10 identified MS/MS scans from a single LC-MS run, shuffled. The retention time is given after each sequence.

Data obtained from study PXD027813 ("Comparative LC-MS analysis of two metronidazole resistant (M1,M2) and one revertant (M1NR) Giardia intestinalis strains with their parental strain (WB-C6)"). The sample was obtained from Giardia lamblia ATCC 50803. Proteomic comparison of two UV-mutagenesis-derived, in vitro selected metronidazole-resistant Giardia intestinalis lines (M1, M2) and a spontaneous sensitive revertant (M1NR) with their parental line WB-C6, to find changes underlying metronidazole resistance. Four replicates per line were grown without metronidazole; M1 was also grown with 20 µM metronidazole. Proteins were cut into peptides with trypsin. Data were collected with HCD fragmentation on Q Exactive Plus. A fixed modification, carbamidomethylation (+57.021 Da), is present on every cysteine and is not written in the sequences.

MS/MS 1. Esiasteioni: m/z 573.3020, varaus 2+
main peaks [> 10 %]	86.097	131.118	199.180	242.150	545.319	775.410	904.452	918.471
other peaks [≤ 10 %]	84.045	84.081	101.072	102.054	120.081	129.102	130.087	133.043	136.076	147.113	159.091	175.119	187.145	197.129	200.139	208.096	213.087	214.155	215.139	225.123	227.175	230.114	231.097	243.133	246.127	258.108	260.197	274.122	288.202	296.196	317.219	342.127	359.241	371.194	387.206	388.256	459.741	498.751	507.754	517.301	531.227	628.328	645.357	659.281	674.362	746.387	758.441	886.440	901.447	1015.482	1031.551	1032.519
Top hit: IQETEWALR [90%]; LQETEWALR [5%]
Leucine and isoleucine cannot be told apart here.
Peak identities (top candidate): 84.045 is Imm-E-18, 86.097 is Imm-L/I, 101.072 is Imm-Q, 102.054 is Imm-E, 159.091 is Imm-W, 175.119 is y(1), 213.087 is internal-ET-18, 214.155 is a(2), 225.123 is b(2)-17, 230.114 is internal-QE-28, 231.097 is internal-ET, 242.150 is b(2), 258.108 is internal-QE, 288.202 is y(2), 359.241 is y(3), 371.194 is b(3), 507.754 is y(8)-18(2+), 545.319 is y(4), 674.362 is y(5), 775.410 is y(6), 886.440 is y(7)-18, 904.452 is y(7), 1015.482 is y(8)-17, 1032.519 is y(8)
Apparently also in the isolation window: ILCIQEAGIK (2+), giving 147.113 is y(1), 227.175 is b(2), 260.197 is y(2), 317.219 is y(3), 387.206 is b(3), 388.256 is y(4), 517.301 is y(5), 645.357 is y(6), 758.441 is y(7), 918.471 is y(8), 1031.551 is y(9)
Eluted at 57.4 min

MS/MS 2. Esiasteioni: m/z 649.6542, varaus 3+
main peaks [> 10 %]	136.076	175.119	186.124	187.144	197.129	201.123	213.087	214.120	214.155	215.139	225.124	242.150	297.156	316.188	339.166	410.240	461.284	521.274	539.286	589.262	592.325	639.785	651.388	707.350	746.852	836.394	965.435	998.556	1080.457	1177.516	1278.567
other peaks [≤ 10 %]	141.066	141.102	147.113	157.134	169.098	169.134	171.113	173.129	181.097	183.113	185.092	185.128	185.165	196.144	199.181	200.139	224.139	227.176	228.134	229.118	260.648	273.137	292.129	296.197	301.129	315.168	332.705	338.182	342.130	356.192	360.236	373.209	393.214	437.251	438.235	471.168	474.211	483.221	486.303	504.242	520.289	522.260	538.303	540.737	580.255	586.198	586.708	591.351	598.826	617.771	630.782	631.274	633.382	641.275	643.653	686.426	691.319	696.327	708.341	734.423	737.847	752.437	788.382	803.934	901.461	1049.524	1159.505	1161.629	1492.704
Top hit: QLNVTLTPDEEDMTGKR [99%]
Peak identities: 173.129 is internal-VT-28, 175.119 is y(1), 183.113 is internal-VT-18, 185.092 is internal-PD-28, 186.124 is internal-GK, 187.144 is internal-TL-28, 197.129 is internal-TL-18, 200.139 is internal-LN-28, 201.123 is internal-VT, 213.087 is internal-PD, 214.120 is internal-NV, 214.155 is a(2), 215.139 is internal-TL, 224.139 is b(2)-18, 225.124 is b(2)-17, 228.134 is internal-LN, 242.150 is b(2), 297.156 is internal-NVT-18, 315.168 is internal-NVT, 316.188 is internal-TLT, 338.182 is b(3)-18, 339.166 is b(3)-17, 342.130 is internal-PDE, 356.192 is b(3), 360.236 is y(3), 437.251 is b(4)-18, 438.235 is b(4)-17, 461.284 is y(4), 483.221 is y(8)(2+), 538.303 is b(5)-18, 539.286 is b(5)-17, 540.737 is y(9)(2+), 580.255 is y(10)-18(2+), 586.198 is internal-PDEED, 589.262 is y(10)(2+), 592.325 is y(5), 630.782 is y(11)-18(2+), 631.274 is y(11)-17(2+), 639.785 is y(11)(2+), 643.653 is precursor-18(3+), 651.388 is b(6)-18, 696.327 is y(12)(2+), 707.350 is y(6), 737.847 is y(13)-18(2+), 746.852 is y(13)(2+), 752.437 is b(7)-18, 836.394 is y(7), 965.435 is y(8), 1080.457 is y(9), 1159.505 is y(10)-18, 1177.516 is y(10), 1278.567 is y(11), 1492.704 is y(13)
Eluted at 58.8 min

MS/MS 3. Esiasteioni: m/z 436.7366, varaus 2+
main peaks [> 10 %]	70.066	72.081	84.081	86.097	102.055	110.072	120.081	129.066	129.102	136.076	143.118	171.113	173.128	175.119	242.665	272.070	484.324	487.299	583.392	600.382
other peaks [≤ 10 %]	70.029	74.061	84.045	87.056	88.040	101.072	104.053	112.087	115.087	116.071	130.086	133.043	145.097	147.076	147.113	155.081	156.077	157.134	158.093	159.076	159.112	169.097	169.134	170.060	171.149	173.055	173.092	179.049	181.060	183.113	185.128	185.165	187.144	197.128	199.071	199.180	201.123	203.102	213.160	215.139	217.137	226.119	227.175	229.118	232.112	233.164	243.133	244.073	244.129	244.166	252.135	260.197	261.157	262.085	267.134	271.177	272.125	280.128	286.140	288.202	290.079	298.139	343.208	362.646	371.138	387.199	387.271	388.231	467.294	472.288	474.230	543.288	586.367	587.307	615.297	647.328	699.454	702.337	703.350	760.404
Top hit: ECVPVLR [99%]
Peak identities: 70.066 is Imm-P, 72.081 is Imm-V, 84.045 is Imm-E-18, 86.097 is Imm-L/I, 102.055 is a(1), 112.087 is Imm-R-17, 133.043 is Imm-C(cam), 158.093 is y(1)-17, 169.134 is internal-VP-28, 175.119 is y(1), 185.165 is internal-VL-28, 197.128 is internal-VP, 213.160 is internal-VL, 242.665 is y(4)(2+), 262.085 is a(2), 271.177 is y(2)-17, 272.070 is b(2)-18, 288.202 is y(2), 290.079 is b(2), 371.138 is b(3)-18, 387.271 is y(3), 467.294 is y(4)-17, 484.324 is y(4), 583.392 is y(5)
Apparently also in the isolation window: GLDLSPDR (2+), giving 171.113 is b(2), 286.140 is b(3), 387.199 is y(3), 474.230 is y(4), 702.337 is y(6)
Eluted at 39.3 min

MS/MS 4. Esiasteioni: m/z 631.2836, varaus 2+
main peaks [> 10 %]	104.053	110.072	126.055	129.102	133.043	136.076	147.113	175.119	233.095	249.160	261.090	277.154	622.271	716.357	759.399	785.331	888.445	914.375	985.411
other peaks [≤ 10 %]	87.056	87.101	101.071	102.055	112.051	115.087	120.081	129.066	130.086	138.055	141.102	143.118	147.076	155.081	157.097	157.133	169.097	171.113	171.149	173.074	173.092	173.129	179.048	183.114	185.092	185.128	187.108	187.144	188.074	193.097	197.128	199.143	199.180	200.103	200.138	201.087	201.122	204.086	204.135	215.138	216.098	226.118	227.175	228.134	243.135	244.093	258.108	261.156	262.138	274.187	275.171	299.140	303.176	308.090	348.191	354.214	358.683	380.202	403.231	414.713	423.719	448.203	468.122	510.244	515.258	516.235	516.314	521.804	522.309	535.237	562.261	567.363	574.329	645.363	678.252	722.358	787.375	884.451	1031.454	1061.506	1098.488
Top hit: YLAEYSSGEDK [99%]
Peak identities: 102.055 is Imm-E, 129.102 is y(1)-18, 130.086 is y(1)-17, 136.076 is Imm-Y, 147.113 is y(1), 157.133 is internal-LA-28, 173.092 is internal-AE-28, 185.128 is internal-LA, 201.087 is internal-AE, 249.160 is a(2), 262.138 is y(2), 277.154 is b(2), 348.191 is b(3), 448.203 is y(4), 535.237 is y(5), 622.271 is y(6), 785.331 is y(7), 914.375 is y(8), 985.411 is y(9), 1098.488 is y(10)
Eluted at 34.3 min

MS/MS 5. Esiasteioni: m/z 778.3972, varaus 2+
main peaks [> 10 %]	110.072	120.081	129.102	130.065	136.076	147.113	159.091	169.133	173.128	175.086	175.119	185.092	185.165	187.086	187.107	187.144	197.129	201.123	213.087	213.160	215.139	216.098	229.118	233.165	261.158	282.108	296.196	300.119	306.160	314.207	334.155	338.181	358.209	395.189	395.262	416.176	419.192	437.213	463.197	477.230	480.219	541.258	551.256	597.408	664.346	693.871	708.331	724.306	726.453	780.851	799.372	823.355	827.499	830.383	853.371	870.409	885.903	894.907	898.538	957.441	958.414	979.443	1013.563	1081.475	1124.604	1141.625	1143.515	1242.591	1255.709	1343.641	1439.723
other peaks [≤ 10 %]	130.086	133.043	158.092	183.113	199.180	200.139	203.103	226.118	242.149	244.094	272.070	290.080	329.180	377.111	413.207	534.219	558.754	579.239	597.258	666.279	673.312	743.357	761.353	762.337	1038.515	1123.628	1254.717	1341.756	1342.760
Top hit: LVTVWSAPNYSYR [99%]
Peak identities: 136.076 is Imm-Y, 158.092 is y(1)-17, 159.091 is Imm-W, 175.119 is y(1), 185.165 is a(2), 213.160 is b(2), 296.196 is b(3)-18, 314.207 is b(3), 338.181 is y(2), 395.262 is b(4)-18, 799.372 is y(6), 870.409 is y(7), 957.441 is y(8), 1143.515 is y(9), 1242.591 is y(10), 1343.641 is y(11)
Eluted at 75.3 min

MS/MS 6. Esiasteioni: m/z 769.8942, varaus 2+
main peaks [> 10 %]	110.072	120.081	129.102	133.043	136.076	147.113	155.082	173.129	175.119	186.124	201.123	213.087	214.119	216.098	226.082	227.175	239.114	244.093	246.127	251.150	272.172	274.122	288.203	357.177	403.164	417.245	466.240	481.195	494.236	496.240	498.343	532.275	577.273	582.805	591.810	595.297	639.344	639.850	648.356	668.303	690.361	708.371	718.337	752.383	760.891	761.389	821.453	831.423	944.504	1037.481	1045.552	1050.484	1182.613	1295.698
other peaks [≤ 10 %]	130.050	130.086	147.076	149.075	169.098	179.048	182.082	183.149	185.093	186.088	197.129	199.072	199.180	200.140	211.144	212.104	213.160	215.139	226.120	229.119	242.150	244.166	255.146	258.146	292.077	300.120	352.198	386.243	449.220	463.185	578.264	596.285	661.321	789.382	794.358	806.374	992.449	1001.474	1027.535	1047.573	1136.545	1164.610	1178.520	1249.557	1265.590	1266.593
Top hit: NELHTLLGEDELR [99%]
Peak identities: 110.072 is Imm-H, 175.119 is y(1), 197.129 is internal-TL-18, 199.180 is internal-LL-28, 215.139 is internal-TL, 216.098 is a(2), 226.082 is b(2)-18, 227.175 is internal-LL, 239.114 is internal-HT, 244.093 is b(2), 251.150 is internal-LH, 288.203 is y(2), 352.198 is internal-LHT, 357.177 is b(3), 417.245 is y(3), 466.240 is a(4), 494.236 is b(4), 532.275 is y(4), 577.273 is b(5)-18, 582.805 is y(10)-18(2+), 591.810 is y(10)(2+), 639.344 is y(11)-18(2+), 639.850 is y(11)-18(2+) isotope, 648.356 is y(11)(2+), 661.321 is y(5), 690.361 is b(6)-18, 708.371 is b(6), 718.337 is y(6), 760.891 is precursor-18(2+), 761.389 is precursor-17(2+), 821.453 is b(7), 831.423 is y(7), 944.504 is y(8), 1027.535 is y(9)-18, 1045.552 is y(9), 1164.610 is y(10)-18, 1182.613 is y(10), 1295.698 is y(11)
Eluted at 65.8 min

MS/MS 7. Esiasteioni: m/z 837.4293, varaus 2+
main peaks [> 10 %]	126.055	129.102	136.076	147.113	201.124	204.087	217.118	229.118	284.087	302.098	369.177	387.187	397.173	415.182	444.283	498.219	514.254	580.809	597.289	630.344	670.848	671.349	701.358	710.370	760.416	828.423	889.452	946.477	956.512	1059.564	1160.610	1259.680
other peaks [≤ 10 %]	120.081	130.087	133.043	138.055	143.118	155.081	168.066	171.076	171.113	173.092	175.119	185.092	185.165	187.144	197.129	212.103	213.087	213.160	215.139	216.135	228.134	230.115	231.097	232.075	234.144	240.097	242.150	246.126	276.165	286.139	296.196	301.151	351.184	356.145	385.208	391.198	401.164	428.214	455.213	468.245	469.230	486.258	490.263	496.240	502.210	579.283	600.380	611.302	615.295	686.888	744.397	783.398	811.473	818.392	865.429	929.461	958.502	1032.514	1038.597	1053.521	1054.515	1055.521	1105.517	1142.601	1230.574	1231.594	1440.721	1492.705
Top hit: EGDIVTIGECRPLSK [99%]
Peak identities: 129.102 is y(1)-18, 130.087 is y(1)-17, 133.043 is Imm-C(cam), 143.118 is internal-IG-28, 147.113 is y(1), 171.113 is internal-IG, 185.165 is internal-IV-28, 187.144 is internal-TI-28, 197.129 is internal-TI-18, 201.124 is internal-VT, 213.160 is internal-IV, 215.139 is internal-TI, 216.135 is y(2)-18, 217.118 is y(2)-17, 229.118 is internal-DI, 234.144 is y(2), 284.087 is b(3)-18, 286.139 is internal-GDI, 302.098 is b(3), 385.208 is internal-GDIV, 387.187 is a(4), 397.173 is b(4)-18, 415.182 is b(4), 444.283 is y(4), 486.258 is a(5), 496.240 is b(5)-18, 514.254 is b(5), 580.809 is y(10)(2+), 597.289 is b(6)-18, 600.380 is y(5), 615.295 is b(6), 630.344 is y(11)(2+), 686.888 is y(12)(2+), 710.370 is b(7)-18, 744.397 is y(13)(2+), 760.416 is y(6), 828.423 is precursor-18(2+), 889.452 is y(7), 929.461 is y(8)-17, 946.477 is y(8), 1059.564 is y(9), 1142.601 is y(10)-18, 1160.610 is y(10), 1230.574 is b(11), 1259.680 is y(11), 1440.721 is b(13)
Eluted at 53.3 min

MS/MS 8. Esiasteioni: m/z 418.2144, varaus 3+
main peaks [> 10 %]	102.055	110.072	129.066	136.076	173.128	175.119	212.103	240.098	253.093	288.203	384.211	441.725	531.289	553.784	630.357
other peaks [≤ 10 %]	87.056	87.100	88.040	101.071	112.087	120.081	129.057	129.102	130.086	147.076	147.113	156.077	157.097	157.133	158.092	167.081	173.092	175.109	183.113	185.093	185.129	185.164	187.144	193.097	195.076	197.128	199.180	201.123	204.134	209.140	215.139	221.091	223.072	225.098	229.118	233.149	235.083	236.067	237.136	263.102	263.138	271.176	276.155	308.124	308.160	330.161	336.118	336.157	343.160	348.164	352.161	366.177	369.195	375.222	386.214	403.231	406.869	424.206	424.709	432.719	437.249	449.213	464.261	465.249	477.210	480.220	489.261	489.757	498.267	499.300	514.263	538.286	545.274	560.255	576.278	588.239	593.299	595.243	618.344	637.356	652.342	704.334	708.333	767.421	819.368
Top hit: EQLDHVQDIR [99%]
Peak identities: 88.040 is Imm-D, 101.071 is Imm-Q, 102.055 is a(1), 110.072 is Imm-H, 112.087 is Imm-R-17, 158.092 is y(1)-17, 175.119 is y(1), 201.123 is internal-LD-28, 209.140 is internal-HV-28, 225.098 is internal-DH-28, 229.118 is internal-LD, 237.136 is internal-HV, 240.098 is b(2)-18, 253.093 is internal-DH, 271.176 is y(2)-17, 288.203 is y(2), 343.160 is internal-VQD, 352.161 is internal-DHV, 366.177 is internal-LDH, 384.211 is y(6)(2+), 403.231 is y(3), 432.719 is y(7)-18(2+), 441.725 is y(7)(2+), 465.249 is internal-LDHV, 480.220 is internal-DHVQ, 489.261 is y(8)-18(2+), 489.757 is y(8)-17(2+), 498.267 is y(8)(2+), 514.263 is y(4)-17, 531.289 is y(4), 553.784 is y(9)-17(2+), 630.357 is y(5), 704.334 is b(6)-18, 767.421 is y(6)
Eluted at 34.3 min

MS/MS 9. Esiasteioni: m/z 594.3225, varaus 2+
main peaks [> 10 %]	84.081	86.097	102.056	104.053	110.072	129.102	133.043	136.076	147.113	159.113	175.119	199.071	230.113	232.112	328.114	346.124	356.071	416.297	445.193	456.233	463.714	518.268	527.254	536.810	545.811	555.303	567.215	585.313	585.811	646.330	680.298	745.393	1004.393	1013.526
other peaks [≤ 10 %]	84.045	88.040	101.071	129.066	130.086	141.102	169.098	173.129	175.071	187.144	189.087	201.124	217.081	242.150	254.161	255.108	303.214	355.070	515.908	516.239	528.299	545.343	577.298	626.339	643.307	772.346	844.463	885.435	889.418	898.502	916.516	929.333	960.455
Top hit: DREIEELKR [99%]
Peak identities: 84.045 is Imm-E-18, 84.081 is Imm-K-17, 86.097 is Imm-L/I, 88.040 is a(1), 102.056 is Imm-E, 175.119 is y(1), 255.108 is b(2)-17, 303.214 is y(2), 416.297 is y(3), 528.299 is y(8)-17(2+), 536.810 is y(8)(2+), 545.343 is y(4), 585.313 is precursor-18(2+), 585.811 is precursor-17(2+), 643.307 is b(5), 772.346 is b(6), 885.435 is b(7), 898.502 is y(7)-18, 916.516 is y(7), 1013.526 is b(8)
Eluted at 21.8 min

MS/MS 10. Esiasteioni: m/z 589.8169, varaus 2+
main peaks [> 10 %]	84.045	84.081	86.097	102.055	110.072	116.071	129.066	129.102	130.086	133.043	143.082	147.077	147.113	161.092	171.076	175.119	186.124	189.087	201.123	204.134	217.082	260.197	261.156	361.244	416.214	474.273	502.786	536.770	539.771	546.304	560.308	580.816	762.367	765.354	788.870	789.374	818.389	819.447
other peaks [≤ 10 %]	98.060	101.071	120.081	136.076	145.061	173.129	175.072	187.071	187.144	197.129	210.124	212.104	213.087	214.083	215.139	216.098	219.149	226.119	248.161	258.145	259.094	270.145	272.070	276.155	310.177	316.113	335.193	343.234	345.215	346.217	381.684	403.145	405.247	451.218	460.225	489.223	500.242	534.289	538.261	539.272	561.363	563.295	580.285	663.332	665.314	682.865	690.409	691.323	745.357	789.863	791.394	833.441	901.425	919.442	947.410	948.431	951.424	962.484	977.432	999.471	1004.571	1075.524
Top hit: SSGKEESITIK [99%]
Peak identities: 84.045 is Imm-E-18, 84.081 is Imm-K-17, 86.097 is Imm-L/I, 102.055 is Imm-E, 129.102 is y(1)-18, 130.086 is y(1)-17, 147.077 is a(2), 147.113 is y(1), 175.072 is b(2), 214.083 is b(3)-18, 260.197 is y(2), 343.234 is y(3)-18, 361.244 is y(3), 451.218 is b(9)-18(2+), 460.225 is b(9)(2+), 474.273 is y(8)(2+), 489.223 is b(5), 502.786 is y(9)(2+), 546.304 is y(10)(2+), 561.363 is y(5), 580.816 is precursor-18(2+), 690.409 is y(6), 818.389 is b(8), 819.447 is y(7), 901.425 is b(9)-18, 919.442 is b(9), 1004.571 is y(9)
Eluted at 18.6 min